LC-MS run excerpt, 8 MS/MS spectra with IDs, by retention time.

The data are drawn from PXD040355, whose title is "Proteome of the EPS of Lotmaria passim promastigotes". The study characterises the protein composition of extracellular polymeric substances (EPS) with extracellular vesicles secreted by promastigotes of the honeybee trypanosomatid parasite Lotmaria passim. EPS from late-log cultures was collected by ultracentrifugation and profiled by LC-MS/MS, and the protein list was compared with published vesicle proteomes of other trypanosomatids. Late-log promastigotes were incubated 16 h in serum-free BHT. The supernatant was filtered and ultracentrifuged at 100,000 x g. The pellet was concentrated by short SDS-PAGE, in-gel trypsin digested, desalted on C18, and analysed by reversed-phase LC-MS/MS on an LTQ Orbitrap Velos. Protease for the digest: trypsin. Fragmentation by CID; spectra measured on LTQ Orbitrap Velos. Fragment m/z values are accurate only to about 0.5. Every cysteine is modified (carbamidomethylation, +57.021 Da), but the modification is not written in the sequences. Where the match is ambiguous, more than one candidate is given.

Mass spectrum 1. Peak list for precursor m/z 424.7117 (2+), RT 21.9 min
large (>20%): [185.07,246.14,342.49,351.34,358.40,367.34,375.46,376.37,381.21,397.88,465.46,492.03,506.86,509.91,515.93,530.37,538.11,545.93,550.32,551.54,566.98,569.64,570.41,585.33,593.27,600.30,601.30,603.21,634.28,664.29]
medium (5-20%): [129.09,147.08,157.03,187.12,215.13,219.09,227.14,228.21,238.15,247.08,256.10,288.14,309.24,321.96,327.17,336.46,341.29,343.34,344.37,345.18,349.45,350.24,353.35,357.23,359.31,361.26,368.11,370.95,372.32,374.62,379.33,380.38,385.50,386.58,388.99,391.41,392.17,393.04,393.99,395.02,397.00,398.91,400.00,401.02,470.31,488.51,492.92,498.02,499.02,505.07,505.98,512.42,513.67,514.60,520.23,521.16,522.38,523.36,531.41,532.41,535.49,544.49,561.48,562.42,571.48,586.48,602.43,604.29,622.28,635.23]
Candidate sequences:
1. SPATMDVK, probability 0.99
Marked peaks: {"y2": 246.14, "b6": 603.21, "y6": 664.29, "y7²⁺": 381.21, "y5": 593.27, "y4": 492.03, "b2": 185.07, "a2": 157.03, "b3": 256.10, "y1": 147.08, "b4": 357.23, "y3": 361.26, "b6 iso1": 604.29, "y1-H2O": 129.09, "y4 iso1": 492.92}

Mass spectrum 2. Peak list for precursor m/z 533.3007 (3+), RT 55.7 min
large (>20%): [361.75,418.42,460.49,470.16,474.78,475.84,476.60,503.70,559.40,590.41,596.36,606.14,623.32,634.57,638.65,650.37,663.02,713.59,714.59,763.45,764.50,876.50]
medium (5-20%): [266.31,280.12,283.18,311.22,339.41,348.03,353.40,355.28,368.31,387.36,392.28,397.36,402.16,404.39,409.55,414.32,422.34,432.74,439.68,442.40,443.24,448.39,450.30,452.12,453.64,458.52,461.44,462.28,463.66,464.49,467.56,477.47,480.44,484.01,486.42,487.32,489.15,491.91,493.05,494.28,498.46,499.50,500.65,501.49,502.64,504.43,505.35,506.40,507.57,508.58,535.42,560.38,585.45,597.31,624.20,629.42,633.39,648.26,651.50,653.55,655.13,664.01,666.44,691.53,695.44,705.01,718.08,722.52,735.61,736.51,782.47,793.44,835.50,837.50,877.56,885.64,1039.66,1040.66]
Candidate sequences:
1. KGHHVYIIDFGLAK, probability 0.99
Marked peaks: {"y7": 763.45, "y6": 650.37, "b7²⁺": 418.42, "b11²⁺": 634.57, "b8²⁺": 474.78, "y8": 876.50, "b5": 559.40, "y7 iso1": 764.50, "y11²⁺": 638.65, "y9": 1039.66, "y13²⁺": 735.61, "y6 iso1": 651.50, "y6-NH3": 633.39, "b4-NH3": 443.24, "y8 iso1": 877.56, "y5": 535.42, "b7": 835.50, "y9 iso1": 1040.66}

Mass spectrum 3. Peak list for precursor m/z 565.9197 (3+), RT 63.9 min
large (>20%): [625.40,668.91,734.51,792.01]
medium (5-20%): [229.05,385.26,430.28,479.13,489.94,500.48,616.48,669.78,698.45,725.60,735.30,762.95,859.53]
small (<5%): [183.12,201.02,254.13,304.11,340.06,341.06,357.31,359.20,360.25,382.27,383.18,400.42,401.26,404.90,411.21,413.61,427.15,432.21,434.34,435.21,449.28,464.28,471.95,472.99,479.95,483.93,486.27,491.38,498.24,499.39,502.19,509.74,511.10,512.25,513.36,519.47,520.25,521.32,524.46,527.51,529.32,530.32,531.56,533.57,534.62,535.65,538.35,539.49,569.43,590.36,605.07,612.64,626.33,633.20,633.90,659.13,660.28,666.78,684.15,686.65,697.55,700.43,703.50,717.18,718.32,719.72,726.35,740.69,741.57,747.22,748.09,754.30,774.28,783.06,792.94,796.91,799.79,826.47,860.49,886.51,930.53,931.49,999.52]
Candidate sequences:
1. LDMSEYMEQHSVAR, probability 0.99
Marked peaks: {"y12²⁺": 734.51, "y11²⁺": 668.91, "y13²⁺": 792.01, "y10²⁺": 625.40, "y12³⁺": 489.94, "y8²⁺": 479.13, "y5": 569.43, "y4": 432.21, "y7": 826.47}

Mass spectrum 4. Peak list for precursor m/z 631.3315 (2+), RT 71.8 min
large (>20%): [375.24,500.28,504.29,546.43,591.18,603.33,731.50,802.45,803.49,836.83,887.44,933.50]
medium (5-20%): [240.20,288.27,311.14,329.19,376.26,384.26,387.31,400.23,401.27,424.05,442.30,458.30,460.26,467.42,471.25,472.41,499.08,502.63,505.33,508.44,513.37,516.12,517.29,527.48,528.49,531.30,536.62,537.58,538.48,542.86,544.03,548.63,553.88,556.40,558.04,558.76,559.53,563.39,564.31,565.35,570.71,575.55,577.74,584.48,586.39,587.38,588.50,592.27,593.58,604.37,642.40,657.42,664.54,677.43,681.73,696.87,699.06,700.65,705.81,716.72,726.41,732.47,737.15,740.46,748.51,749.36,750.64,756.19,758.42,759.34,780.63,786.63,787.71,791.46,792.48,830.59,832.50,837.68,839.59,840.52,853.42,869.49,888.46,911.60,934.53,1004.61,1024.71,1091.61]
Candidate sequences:
1. GLSAMAQVESLR, probability 0.99
Marked peaks: {"y7": 802.45, "y5": 603.33, "y6": 731.50, "y4": 504.29, "y8": 933.50, "y3": 375.24, "b9": 887.44, "y7 iso1": 803.49, "y10²⁺": 546.43, "b8": 758.42, "y4 iso1": 505.33, "y6 iso1": 732.47, "b5": 460.26, "b6": 531.30, "y8 iso1": 934.53, "b4-H2O": 311.14, "y10": 1091.61, "b9 iso1": 888.46, "y8²⁺": 467.42, "b4": 329.19, "b9-H2O": 869.49, "b5-H2O": 442.30, "y3 iso1": 376.26, "y5 iso1": 604.37, "y9": 1004.61, "b8-H2O": 740.46, "b7-NH3": 642.40, "b3-H2O": 240.20, "y2": 288.27}

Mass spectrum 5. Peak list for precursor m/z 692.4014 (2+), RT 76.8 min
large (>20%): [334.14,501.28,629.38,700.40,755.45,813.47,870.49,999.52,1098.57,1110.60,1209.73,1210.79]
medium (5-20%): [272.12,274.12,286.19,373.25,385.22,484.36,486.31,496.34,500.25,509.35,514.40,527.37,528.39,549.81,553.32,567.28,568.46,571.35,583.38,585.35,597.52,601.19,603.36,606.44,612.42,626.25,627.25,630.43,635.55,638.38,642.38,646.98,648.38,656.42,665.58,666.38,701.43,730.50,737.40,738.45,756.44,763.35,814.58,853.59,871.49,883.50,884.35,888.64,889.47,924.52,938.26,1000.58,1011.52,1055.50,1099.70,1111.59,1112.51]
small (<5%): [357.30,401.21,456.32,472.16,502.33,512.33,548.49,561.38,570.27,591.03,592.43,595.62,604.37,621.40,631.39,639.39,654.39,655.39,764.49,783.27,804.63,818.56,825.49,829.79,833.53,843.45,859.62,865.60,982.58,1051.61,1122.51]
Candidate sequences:
1. TAIVEGIAQQVVR, probability 0.99
Marked peaks: {"y6": 700.40, "y8": 870.49, "y5": 629.38, "y9": 999.52, "b12": 1209.73, "y4": 501.28, "b11": 1110.60, "y7": 813.47, "y10": 1098.57, "b12 iso1": 1210.79, "b8": 755.45, "b8-H2O": 737.40, "y8 iso1": 871.49, "b9": 883.50, "y2": 274.12, "b10": 1011.52, "b6-H2O": 553.32, "y10²⁺": 549.81, "b6": 571.35, "y3": 373.25, "b5": 514.40, "a7": 656.42, "b7-H2O": 666.38, "y6 iso1": 701.43, "y5-NH3": 612.42, "b4": 385.22, "b11 iso1": 1111.59, "b3": 286.19, "b5-H2O": 496.34, "y9 iso1": 1000.58, "a5": 486.31, "y5 iso1": 630.43, "b9 iso1": 884.35, "y10 iso1": 1099.70, "y7 iso1": 814.58, "b8-H2O iso1": 738.45, "y9²⁺": 500.25, "b8 iso1": 756.44, "y4-NH3": 484.36, "y4 iso1": 502.33, "a4": 357.30, "y9-NH3": 982.58}

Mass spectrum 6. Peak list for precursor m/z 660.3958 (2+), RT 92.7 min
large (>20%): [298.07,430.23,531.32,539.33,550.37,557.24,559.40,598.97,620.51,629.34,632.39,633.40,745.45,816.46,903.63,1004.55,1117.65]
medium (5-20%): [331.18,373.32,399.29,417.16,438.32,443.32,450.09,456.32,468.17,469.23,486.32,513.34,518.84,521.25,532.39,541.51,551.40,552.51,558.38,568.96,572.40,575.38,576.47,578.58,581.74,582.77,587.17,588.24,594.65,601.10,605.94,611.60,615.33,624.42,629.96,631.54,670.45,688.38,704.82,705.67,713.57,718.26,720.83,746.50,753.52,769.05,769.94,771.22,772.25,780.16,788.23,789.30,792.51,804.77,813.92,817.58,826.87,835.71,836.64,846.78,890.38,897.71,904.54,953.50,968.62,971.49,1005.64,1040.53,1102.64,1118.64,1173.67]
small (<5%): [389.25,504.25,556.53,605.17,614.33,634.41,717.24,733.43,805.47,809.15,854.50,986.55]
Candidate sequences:
1. TTLTSAITTVLAK, probability 0.99
Marked peaks: {"y7": 745.45, "y9": 903.63, "y6": 632.39, "y8": 816.46, "y10": 1004.55, "y11": 1117.65, "y11-H2O²⁺": 550.37, "y5": 531.32, "y11²⁺": 559.40, "y4": 430.23, "y6 iso1": 633.40, "b6-H2O": 557.24, "b3-H2O": 298.07, "y9 iso1": 904.54, "b6": 575.38, "y10 iso1": 1005.64, "y7 iso1": 746.50, "b10-H2O": 971.49, "b5-H2O": 486.32, "b7": 688.38, "b9": 890.38, "y8 iso1": 817.58, "b4": 417.16, "y11 iso1": 1118.64, "b4-H2O": 399.29, "y3": 331.18, "b8": 789.30, "b11": 1102.64, "y5-H2O": 513.34, "y5 iso1": 532.39, "y6-NH3": 615.33, "b12": 1173.67, "b6 iso1": 576.47, "a4": 389.25, "b5": 504.25, "y6-H2O": 614.33, "y10-H2O": 986.55}

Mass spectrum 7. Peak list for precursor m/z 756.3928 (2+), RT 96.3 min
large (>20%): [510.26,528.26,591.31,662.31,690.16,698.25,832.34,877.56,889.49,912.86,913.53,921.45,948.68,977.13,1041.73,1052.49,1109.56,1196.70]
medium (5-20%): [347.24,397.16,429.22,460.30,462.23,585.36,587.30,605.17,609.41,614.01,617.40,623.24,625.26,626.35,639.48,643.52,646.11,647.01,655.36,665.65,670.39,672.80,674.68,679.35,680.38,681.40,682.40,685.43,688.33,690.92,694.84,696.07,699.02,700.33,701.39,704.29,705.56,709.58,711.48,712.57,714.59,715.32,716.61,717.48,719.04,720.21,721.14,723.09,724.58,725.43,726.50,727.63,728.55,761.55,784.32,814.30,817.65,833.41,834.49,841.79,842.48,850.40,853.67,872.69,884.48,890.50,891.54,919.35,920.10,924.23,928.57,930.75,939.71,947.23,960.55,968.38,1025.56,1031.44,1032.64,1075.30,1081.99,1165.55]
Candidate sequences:
1. DSLSGYGAVAMIVTK, probability 0.99
Marked peaks: {"y9": 889.49, "y6": 662.31, "y8 or b9-H2O": 832.34, "y5": 591.31, "b11 or y10": 1052.49, "y11": 1109.56, "y12": 1196.70, "b10": 921.45, "b9": 850.40, "b6": 623.24, "b6-H2O": 605.17, "y13²⁺": 655.36, "y3": 347.24, "y4": 460.30, "b12": 1165.55, "y9 iso1": 890.50, "y7": 761.55}

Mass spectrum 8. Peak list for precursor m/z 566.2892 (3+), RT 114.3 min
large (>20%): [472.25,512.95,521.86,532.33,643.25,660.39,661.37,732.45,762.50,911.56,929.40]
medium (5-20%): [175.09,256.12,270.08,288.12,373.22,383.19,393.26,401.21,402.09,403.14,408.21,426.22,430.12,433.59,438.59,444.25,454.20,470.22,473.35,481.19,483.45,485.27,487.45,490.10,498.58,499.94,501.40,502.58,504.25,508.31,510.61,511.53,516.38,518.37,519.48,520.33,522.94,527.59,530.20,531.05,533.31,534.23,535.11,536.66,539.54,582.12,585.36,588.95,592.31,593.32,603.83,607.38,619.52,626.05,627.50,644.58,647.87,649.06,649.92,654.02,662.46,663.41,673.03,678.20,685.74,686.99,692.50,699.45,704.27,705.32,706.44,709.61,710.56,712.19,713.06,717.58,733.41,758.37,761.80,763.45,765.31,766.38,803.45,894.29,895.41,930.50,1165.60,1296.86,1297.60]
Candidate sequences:
1. SSVVAYASEAAEMILR, probability 0.99
Marked peaks: {"b7-H2O": 660.39, "y5": 661.37, "y4": 532.33, "y6": 732.45, "y7": 803.45, "b6": 607.38, "y2": 288.12, "y3": 401.21, "b14²⁺": 705.32, "y5 iso1": 662.46, "b15²⁺ or y14²⁺": 761.80, "y12-H2O²⁺": 654.02, "y6 iso1": 733.41, "y9²⁺": 510.61, "y4 iso1": 533.31, "b5": 444.25, "y9-H2O²⁺": 501.40, "b8²⁺ or y3-H2O": 383.19, "y11²⁺": 627.50, "y1 or b2": 175.09, "b10²⁺": 483.45, "b12": 1165.60, "b8": 765.31, "b4": 373.22, "b5-H2O": 426.22, "b9": 894.29, "b3-H2O": 256.12}